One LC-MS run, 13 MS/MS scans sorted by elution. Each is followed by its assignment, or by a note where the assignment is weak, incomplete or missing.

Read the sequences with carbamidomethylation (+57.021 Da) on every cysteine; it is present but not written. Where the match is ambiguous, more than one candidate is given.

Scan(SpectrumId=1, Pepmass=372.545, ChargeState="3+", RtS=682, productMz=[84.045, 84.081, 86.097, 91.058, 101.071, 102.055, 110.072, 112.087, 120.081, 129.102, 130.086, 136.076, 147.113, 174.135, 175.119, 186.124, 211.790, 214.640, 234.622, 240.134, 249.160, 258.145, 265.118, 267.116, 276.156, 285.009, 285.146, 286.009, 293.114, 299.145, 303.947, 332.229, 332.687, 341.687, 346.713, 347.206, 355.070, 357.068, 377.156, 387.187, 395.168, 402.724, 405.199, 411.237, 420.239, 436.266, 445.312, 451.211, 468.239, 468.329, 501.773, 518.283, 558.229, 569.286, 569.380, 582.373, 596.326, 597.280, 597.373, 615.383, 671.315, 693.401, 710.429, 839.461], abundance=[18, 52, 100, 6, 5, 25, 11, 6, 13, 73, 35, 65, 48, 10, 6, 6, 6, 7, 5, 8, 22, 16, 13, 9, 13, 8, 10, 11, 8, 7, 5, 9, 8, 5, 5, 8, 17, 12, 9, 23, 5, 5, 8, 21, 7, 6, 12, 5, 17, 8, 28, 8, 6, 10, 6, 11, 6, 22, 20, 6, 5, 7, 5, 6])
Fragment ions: 147.11 (y1+ +K); 276.16 (y2+ +E); 405.20 (y3+ +E); 249.16 (b5++); 710.43 (b7+ +NV); 839.46 (b8+ +E); 420.24 (b8++); 129.10 (y1-H2O+); 130.09 (y1-NH3+); 258.15 (y2-H2O+); 387.19 (y3-H2O+); 693.40 (b7-NH3+); 346.71 (b7-H2O++); 347.21 (b7-NH3++); 411.24 (b8-H2O++); 101.07 (a2+); 84.05 (imm E-H2O); 84.08 (imm K-NH3); 86.10 (imm L/I); 102.06 (imm E); 112.09 (imm R-NH3)
ID: GAVRLNVEEK isolated at M+1
Reliability: 65%
Other candidates: none found

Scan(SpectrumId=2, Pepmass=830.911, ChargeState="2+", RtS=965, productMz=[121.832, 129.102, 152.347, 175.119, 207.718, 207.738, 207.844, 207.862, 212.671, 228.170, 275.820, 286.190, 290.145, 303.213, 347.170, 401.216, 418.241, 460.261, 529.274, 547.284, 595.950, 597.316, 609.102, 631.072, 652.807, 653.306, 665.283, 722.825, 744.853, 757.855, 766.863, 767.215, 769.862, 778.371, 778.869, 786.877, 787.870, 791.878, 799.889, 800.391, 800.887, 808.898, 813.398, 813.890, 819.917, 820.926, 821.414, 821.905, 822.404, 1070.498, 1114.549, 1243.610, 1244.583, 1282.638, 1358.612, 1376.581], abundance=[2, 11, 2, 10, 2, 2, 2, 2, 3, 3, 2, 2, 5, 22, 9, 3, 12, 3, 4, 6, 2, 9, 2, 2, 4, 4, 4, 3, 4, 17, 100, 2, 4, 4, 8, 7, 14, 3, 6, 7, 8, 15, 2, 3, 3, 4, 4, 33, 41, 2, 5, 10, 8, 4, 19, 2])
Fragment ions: 303.21 (y2+ +RK); 418.24 (y3+ +D); 547.28 (y4+ +E); 1282.64 (y10+); 228.17 (b2+ +VK); 1114.55 (b9+); 1358.61 (b11+ +ED); 757.86 (b12++ +R); 129.10 (y1-H2O+); 286.19 (y2-NH3+); 401.22 (y3-NH3+); 529.27 (y4-H2O+); 821.91 (precursor-H2O++); 822.40 (precursor-NH3++)
ID: VKELTYQTEEDRK with a sodium ion in place of a proton (+21.982 Da) (unlocalised)
Reliability: 70%
Other candidates: KVELTYQTEEDRK with a sodium ion in place of a proton (+21.982 Da) (unlocalised) (15%)
The peaks leave doubt about the order of one residue pair.

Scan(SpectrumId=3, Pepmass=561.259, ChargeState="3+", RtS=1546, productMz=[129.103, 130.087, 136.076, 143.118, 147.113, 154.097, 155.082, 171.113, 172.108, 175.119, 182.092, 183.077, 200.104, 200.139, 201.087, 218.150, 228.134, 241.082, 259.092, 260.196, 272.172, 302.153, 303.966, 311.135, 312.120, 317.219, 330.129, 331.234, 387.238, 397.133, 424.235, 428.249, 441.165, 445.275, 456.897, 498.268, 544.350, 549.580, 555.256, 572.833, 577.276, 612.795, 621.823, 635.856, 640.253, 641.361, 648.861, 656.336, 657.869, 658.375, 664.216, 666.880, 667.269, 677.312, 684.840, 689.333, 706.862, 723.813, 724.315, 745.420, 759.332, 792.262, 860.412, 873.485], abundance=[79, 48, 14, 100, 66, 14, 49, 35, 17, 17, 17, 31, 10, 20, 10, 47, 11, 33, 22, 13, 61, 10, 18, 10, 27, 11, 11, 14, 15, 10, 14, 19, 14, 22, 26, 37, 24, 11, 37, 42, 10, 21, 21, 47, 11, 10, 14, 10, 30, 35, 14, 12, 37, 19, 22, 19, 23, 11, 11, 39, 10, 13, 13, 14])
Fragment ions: 147.11 (y1+ +K); 218.15 (y2+ +A); 331.23 (y3+ +L); 445.28 (y4+ +N); 544.35 (y5+ +V); 745.42 (y7+ +SN); 873.49 (y8+ +Q); 577.28 (y10++ +E[Cation:Na]E); 612.80 (y11++ +A); 677.31 (y12++ +E); 200.10 (b2+ +QA); 129.10 (y1-H2O+); 130.09 (y1-NH3+); 200.14 (y2-H2O+); 428.25 (y4-NH3+); 641.36 (y6-NH3+); 182.09 (b2-H2O+); 183.08 (b2-NH3+); 311.14 (b3-H2O+); 312.12 (b3-NH3+); 441.17 (b4-NH3+); 792.26 (b7-NH3+); 172.11 (a2+); 555.26 (precursor-H2O+++); 330.13 (AEE internal)
ID: QAEEAEEQSNVNLAK and a sodium ion in place of a proton (+21.982 Da), position not fixed by the fragments
Reliability: 90%
Other candidates: none found

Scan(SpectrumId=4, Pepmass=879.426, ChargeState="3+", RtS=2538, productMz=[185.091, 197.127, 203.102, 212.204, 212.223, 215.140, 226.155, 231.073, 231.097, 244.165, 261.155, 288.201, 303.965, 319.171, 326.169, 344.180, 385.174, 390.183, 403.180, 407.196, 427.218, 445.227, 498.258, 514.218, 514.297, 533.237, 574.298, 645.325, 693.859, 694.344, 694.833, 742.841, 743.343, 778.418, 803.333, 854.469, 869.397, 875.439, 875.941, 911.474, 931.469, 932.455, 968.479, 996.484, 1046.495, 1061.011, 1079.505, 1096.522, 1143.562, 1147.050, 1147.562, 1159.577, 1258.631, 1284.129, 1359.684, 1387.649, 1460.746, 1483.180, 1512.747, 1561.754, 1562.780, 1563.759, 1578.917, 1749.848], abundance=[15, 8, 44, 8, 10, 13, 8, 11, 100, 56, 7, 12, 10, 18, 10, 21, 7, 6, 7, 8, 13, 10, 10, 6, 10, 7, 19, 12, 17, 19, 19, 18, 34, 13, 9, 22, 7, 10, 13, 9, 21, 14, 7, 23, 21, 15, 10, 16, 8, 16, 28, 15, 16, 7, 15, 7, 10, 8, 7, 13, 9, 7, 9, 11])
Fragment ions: 244.17 (y2+ +PK); 574.30 (y5+ +GCI); 931.47 (y8+ +NKN[Deamidated]); 1046.50 (y9+ +D); 1159.58 (y10+ +I); 1258.63 (y11+ +V); 1359.68 (y12+ +T); 1460.75 (y13+ +T); 1749.85 (y16+ +STT); 875.44 (y16++); 996.48 (y19++ +GNA); 1061.01 (y20++ +E); 1096.52 (y21++ +A); 1147.05 (y22++ +T); 231.10 (b2+ +TE); 344.18 (b3+ +I); 445.23 (b4+ +T); 226.16 (y2-H2O+); 326.17 (b3-H2O+); 427.22 (b4-H2O+); 498.26 (b5-H2O+); 869.40 (b9-H2O+); 203.10 (a2+); 197.13 (IT-H2O internal); 215.14 (IT internal); 875.94 (y16++ M+1)
ID: TEITAEGNASTTTTVIDNKN[Deamidated]GCIPK
Reliability: 85%
Other candidates: TEITAEGNASTTTTVIDN[Deamidated]KNGCIPK (15%)
Too few site-determining ions to place the modification firmly.

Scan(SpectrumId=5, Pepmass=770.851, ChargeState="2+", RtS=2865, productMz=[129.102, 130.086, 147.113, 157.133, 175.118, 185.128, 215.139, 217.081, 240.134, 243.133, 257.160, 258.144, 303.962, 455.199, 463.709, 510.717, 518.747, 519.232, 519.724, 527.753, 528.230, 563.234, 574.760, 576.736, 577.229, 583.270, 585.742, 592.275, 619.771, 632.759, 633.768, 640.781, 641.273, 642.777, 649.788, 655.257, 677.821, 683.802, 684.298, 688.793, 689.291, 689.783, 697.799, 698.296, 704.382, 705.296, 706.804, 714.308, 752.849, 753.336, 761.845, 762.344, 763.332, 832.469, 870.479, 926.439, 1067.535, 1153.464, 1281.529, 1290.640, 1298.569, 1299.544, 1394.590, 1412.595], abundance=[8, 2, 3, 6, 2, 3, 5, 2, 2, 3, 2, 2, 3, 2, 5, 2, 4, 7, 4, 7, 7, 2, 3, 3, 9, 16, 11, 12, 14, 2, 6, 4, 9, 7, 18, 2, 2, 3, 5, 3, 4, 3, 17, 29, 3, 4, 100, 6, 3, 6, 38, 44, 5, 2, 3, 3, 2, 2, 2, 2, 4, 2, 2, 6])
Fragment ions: no ion series assigned
ID: none found

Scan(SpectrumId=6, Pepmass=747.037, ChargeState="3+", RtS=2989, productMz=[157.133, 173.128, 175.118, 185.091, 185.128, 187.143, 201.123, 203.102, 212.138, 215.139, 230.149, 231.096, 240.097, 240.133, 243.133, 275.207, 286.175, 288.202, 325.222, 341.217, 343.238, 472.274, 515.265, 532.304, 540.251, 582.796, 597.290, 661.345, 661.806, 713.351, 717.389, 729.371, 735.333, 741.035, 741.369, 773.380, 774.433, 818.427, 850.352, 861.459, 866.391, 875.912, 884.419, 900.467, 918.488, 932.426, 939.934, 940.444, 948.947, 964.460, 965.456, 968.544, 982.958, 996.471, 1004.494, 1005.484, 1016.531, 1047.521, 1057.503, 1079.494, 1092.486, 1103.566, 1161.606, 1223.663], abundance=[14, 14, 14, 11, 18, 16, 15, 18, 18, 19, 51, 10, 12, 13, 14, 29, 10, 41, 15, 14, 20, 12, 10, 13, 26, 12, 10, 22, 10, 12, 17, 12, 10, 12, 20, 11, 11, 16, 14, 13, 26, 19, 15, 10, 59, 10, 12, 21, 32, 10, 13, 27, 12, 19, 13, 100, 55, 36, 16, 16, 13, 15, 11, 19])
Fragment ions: 275.21 (y2+ +KK); 532.30 (y4+ +QE); 661.35 (y5+ +E); 774.43 (y6+ +L); 861.46 (y7+ +S); 918.49 (y8+ +G); 1047.52 (y9+ +E); 884.42 (y15++); 948.95 (y16++ +E); 1005.48 (y17++ +L); 713.35 (y18+++ +K); 230.15 (b2+ +TK); 343.24 (b3+ +L); 472.27 (b4+ +E); 964.46 (b8+); 1079.49 (b9+ +D); 540.25 (b9++); 982.96 (b17++); 900.47 (y8-H2O+); 515.27 (y9-H2O++); 875.91 (y15-NH3++); 939.93 (y16-H2O++); 996.47 (y17-H2O++); 212.14 (b2-H2O+); 325.22 (b3-H2O+); 741.04 (precursor-H2O+++); 741.37 (precursor-NH3+++); 173.13 (SL-CO internal); 201.12 (SL internal); 215.14 (LE-CO internal); 243.13 (LE internal); 940.44 (y16-H2O++ M+1)
ID: TKLEQQVDDLEGSLEQEKK with a sodium ion in place of a proton (+21.982 Da) (unlocalised)
Reliability: 90%
Other candidates: none found

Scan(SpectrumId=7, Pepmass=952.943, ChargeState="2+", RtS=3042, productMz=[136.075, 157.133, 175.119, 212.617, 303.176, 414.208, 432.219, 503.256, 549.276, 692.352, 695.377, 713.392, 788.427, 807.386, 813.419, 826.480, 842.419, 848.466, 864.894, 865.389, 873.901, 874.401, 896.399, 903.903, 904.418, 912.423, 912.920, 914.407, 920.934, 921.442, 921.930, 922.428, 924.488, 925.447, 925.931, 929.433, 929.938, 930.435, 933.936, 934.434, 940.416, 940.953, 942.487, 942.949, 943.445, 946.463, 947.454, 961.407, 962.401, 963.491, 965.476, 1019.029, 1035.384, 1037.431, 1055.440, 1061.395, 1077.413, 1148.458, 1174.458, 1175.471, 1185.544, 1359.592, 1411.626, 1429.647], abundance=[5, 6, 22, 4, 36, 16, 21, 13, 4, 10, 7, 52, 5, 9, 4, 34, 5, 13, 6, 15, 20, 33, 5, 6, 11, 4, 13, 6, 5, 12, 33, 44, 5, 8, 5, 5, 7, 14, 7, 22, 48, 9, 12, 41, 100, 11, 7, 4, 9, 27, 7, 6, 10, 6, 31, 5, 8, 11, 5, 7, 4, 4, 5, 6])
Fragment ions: 175.12 (y1+ +R); 303.18 (y2+ +Q); 432.22 (y3+ +E); 503.26 (y4+ +A); 713.39 (y6+ +PL); 826.48 (y7+ +L); 549.28 (b5+); 940.42 (b8+ +EFD); 414.21 (y3-H2O+); 695.38 (y6-H2O+); 947.45 (y8-H2O+); 807.39 (b7-H2O+); 1061.40 (b9-H2O+); 912.42 (a8+); 136.08 (imm Y)
ID: AYTGREFDDLPLAEQR with an aluminium ion in place of three protons (+23.958 Da); the site is not settled
Reliability: 90%
Other candidates: none found

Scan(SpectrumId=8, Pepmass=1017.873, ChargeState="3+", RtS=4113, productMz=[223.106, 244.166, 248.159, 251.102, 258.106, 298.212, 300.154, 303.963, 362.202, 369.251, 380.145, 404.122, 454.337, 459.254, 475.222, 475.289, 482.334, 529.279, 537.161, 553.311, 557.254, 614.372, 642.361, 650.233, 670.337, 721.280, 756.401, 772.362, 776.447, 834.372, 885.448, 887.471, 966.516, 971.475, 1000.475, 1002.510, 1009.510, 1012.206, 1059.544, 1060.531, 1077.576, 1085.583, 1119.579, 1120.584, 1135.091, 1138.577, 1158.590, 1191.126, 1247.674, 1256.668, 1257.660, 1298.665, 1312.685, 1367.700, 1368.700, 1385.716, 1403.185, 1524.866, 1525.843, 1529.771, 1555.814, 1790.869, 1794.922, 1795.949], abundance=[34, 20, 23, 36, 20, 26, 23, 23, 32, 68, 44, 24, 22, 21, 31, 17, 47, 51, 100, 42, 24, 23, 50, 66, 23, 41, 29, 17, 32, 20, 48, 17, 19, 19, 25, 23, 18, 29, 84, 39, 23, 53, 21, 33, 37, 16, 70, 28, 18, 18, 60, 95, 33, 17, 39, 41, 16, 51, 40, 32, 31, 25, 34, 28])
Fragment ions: 248.16 (y2+ +TK); 362.20 (y3+ +N); 475.29 (y4+ +I); 776.45 (y7+ +TSL); 1120.58 (y10+ +TQN[Deamidated]); 1077.58 (y19++); 1135.09 (y20++ +D); 1312.69 (y23++ +ELL); 300.15 (b3+ +VAE); 557.25 (b5+ +QE); 670.34 (b6+ +L); 966.52 (b17++); 1138.58 (b20++ +TQN[Deamidated]); 1002.51 (y9-NH3+); 1367.70 (y24-H2O++); 1012.21 (precursor-NH3+++)
ID: VAEQELLDASERVQLLHTQN[Deamidated]TSLINTK
Reliability: 80%
Other candidates: VAEQELLDASERVQLLHTQ[Deamidated]NTSLINTK (10%)
Too few site-determining ions to place the modification firmly.

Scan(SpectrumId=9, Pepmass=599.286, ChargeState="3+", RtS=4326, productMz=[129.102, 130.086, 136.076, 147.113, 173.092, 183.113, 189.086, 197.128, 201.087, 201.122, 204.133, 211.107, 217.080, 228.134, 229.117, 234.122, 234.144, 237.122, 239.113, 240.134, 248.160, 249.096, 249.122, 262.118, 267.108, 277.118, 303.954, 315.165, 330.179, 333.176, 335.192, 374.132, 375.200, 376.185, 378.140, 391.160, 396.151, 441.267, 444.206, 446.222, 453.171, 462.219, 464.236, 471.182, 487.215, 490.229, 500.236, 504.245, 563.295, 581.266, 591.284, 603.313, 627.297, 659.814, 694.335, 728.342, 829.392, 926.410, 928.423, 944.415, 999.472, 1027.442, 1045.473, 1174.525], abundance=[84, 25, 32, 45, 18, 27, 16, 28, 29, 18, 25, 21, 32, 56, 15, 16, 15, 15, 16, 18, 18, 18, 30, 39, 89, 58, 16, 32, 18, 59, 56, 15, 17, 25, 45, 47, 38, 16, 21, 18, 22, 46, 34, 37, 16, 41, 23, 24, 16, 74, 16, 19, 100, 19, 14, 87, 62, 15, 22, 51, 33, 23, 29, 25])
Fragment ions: 147.11 (y1+ +K); 248.16 (y2+ +T); 335.19 (y3+ +S); 464.24 (y4+ +E); 627.30 (y5+ +Y); 728.34 (y6+ +T); 829.39 (y7+ +T); 944.42 (y8+ +D); 1045.47 (y9+ +T); 228.13 (b2+ +IN); 375.20 (b3+ +F); 504.25 (b4+ +E); 603.31 (b5+ +V); 129.10 (y1-H2O+); 130.09 (y1-NH3+); 446.22 (y4-H2O+); 926.41 (y8-H2O+); 1174.53 (y10-H2O+); 211.11 (b2-NH3+); 487.22 (b4-NH3+); 376.19 (FEV internal); 391.16 (NFE internal); 490.23 (NFEV internal); 136.08 (imm Y)
ID: INFEVFTDTTYESTK isolated at M+1
Reliability: 99%
Other candidates: none found

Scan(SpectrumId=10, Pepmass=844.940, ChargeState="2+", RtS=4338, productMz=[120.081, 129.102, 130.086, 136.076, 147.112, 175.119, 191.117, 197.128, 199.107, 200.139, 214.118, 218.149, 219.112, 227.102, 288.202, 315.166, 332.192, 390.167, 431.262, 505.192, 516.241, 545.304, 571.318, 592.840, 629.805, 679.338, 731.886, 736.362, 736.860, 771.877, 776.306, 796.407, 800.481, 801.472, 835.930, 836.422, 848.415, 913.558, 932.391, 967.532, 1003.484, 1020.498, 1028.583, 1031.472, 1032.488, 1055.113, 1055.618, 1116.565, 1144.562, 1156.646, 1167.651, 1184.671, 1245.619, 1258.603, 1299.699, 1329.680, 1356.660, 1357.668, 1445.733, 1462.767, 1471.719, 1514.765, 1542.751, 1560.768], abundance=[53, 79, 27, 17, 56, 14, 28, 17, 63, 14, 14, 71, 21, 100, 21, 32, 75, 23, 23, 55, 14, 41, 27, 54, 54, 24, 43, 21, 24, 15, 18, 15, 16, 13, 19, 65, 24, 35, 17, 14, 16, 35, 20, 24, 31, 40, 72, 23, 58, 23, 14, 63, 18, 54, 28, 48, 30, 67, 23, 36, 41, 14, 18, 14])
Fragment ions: 147.11 (y1+ +K); 218.15 (y2+ +A); 332.19 (y3+ +N); 431.26 (y4+ +V); 545.30 (y5+ +N); 913.56 (y8+ +RVI); 1028.58 (y9+ +D); 1184.67 (y11+ +GV); 592.84 (y11++); 1299.70 (y12+ +D); 1462.77 (y13+ +Y); 731.89 (y13++); 796.41 (y14++ +E); 227.10 (b2+ +PE); 390.17 (b3+ +Y); 505.19 (b4+ +D); 776.31 (b7+ +GVD); 1031.47 (b9+ +RV); 516.24 (b9++); 1144.56 (b10+ +I); 1258.60 (b11+ +N); 629.81 (b11++); 1357.67 (b12+ +V); 679.34 (b12++); 1471.72 (b13+ +N); 736.36 (b13++); 1542.75 (b14+ +A); 771.88 (b14++); 129.10 (y1-H2O+); 130.09 (y1-NH3+); 200.14 (y2-H2O+); 315.17 (y3-NH3+); 1167.65 (y11-NH3+); 1445.73 (y13-NH3+); 199.11 (a2+); 1003.48 (a9+); 1116.57 (a10+); 1329.68 (a12+); 1514.77 (a14+); 835.93 (precursor-H2O++); 836.42 (precursor-NH3++); 214.12 (NV internal); 136.08 (imm Y); 736.86 (b13++ M+1)
ID: PEYDGVDRVINVNAK
Reliability: 90%
Other candidates: none found

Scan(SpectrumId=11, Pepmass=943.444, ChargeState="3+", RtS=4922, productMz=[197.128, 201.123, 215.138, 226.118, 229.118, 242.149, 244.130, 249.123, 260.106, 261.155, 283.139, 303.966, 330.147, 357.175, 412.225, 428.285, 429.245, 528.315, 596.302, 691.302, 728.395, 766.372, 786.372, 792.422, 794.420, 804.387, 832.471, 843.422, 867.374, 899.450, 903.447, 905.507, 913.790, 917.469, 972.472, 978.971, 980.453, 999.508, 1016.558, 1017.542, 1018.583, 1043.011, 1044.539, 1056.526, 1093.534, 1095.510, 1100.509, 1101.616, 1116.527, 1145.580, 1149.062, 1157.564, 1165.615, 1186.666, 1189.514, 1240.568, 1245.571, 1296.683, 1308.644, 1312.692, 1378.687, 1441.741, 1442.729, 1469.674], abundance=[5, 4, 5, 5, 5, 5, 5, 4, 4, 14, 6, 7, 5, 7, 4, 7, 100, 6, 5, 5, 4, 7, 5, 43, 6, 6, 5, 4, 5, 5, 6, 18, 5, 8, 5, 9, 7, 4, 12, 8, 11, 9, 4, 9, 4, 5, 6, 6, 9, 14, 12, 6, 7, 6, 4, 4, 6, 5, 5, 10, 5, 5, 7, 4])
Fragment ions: 261.16 (y2+ +NK); 429.25 (y4+ +PA); 528.32 (y5+ +V); 972.47 (y8+ +EEW); 1116.53 (y10+ +GS); 1245.57 (y11+ +E); 242.15 (b3+ +IGA); 804.39 (b9+); 917.47 (b10+ +L); 1145.58 (b12+ +VE); 1308.64 (b13+ +Y); 244.13 (y2-NH3+); 786.37 (b9-H2O+); 283.14 (PAN internal)
ID: IGAGGIDGYLVEYCLEGSEEWVPANK isolated at M+2
Reliability: 99%
Other candidates: none found

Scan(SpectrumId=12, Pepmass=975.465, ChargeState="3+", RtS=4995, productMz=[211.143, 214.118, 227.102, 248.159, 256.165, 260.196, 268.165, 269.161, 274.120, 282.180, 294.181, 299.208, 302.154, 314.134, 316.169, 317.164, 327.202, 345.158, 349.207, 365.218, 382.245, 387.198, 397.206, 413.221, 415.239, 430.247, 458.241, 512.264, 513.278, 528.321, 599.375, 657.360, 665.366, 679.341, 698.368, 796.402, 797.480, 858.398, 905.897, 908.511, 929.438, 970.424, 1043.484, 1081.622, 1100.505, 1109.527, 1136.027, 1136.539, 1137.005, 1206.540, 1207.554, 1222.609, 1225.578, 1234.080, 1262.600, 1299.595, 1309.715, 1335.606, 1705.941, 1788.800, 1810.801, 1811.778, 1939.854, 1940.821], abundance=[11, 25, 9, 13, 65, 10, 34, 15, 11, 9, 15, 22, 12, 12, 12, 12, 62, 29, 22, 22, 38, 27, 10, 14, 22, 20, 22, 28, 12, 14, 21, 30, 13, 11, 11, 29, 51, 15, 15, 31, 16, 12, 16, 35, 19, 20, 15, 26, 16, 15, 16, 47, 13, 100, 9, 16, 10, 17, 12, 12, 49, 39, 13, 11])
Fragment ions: 248.16 (y2+ +TK); 349.21 (y3+ +T); 512.26 (y4+ +Y); 698.37 (y6+ +SV); 858.40 (y7+ +C); 929.44 (y8+ +A); 1043.48 (y9+ +N); 1206.54 (y10+ +Y); 1335.61 (y11+ +E); 1810.80 (y15+); 905.90 (y15++); 1939.85 (y16+ +E); 970.42 (y16++); 1100.51 (y18++ +FL); 1136.03 (y19++ +A); 1234.08 (y21++ +PV); 1299.60 (y22++ +M); 256.17 (b3+ +LAA); 327.20 (b4+ +A); 458.24 (b5+ +M); 1225.58 (y21-NH3++); 299.21 (a4+); 430.25 (a5+); 214.12 (AAA internal); 268.17 (PVA internal); 274.12 (AAM internal); 345.16 (AAAM internal); 528.32 (PVAFL internal); 657.36 (PVAFLE internal); 1207.55 (y10+ M+1)
ID: LAAAMPVAFLEPELNEYNACSVYTTK with a sodium ion in place of a proton (+21.982 Da) (unlocalised)
Reliability: 90%
Other candidates: none found

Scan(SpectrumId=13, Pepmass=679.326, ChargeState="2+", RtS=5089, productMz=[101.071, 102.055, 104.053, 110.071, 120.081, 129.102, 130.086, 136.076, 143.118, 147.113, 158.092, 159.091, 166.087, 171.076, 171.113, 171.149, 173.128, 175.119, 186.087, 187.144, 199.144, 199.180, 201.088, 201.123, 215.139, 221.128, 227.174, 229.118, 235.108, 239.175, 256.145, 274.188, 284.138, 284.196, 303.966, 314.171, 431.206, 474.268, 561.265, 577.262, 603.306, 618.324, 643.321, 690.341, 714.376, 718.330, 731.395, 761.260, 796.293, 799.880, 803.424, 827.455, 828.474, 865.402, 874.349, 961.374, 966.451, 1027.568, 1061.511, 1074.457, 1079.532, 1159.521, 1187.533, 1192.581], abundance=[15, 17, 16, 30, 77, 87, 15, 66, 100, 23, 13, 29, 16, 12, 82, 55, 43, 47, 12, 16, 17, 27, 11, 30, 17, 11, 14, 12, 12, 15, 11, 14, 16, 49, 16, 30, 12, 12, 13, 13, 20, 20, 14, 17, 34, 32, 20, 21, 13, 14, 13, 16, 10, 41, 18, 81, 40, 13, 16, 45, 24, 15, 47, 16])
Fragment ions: 166.09 (y1+ +F); 761.26 (y6+); 874.35 (y7+ +L); 961.37 (y8+ +S); 1074.46 (y9+ +L); 1187.53 (y10+ +L); 171.11 (b2+ +AV); 284.20 (b3+ +L); 1192.58 (b11+); 143.12 (a2+); 102.06 (imm E); 120.08 (imm F)
ID: AVLLSLAEEEDF + a sodium ion in place of a proton (+21.982 Da) (site open)
Reliability: 90%
Other candidates: none found

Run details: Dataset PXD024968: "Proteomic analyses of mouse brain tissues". The biological source of the sample is Mus musculus. Cleavage enzyme: trypsin. The mass spectrometer used was Q Exactive HF, with HCD as the fragmentation method.